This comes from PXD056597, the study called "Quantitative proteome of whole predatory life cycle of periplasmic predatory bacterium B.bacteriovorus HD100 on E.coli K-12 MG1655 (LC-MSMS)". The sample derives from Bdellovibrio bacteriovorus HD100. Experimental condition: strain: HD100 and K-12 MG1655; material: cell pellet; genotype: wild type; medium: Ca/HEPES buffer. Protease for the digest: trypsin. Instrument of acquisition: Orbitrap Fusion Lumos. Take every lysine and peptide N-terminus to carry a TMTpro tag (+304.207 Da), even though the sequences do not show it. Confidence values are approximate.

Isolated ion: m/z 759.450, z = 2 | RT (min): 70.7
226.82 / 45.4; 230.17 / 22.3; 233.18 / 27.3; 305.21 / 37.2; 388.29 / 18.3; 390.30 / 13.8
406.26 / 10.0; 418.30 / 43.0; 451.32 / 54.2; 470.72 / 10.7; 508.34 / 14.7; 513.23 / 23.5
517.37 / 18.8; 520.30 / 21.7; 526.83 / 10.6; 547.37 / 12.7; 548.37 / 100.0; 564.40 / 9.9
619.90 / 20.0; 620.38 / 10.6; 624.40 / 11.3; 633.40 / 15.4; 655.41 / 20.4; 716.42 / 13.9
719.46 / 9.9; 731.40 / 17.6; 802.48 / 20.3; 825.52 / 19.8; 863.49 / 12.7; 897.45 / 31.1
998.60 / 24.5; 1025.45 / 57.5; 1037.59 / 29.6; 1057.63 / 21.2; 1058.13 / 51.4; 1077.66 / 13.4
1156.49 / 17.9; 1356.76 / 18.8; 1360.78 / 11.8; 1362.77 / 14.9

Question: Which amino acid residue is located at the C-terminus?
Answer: Lysine (K).

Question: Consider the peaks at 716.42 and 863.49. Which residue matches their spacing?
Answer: Observed 147.07, residue mass 147.07, matched to phenylalanine (F).

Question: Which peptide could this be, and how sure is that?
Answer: TNPVFFGK (secure, 99%)

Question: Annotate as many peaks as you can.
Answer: 451.32 = y1 +K, 508.34 = y2 +G, 655.41 = y3 +F, 802.48 = y4 +F, 998.60 = y6 +PV, 406.26 = b1 +T, 520.30 = b2 +N, 716.42 = b4 +PV, 863.49 = b5 +F, 305.21 = intact tag

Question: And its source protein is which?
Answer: Uncharacterized protein (Bd2795, Q6MJI2), residues 194 to 201.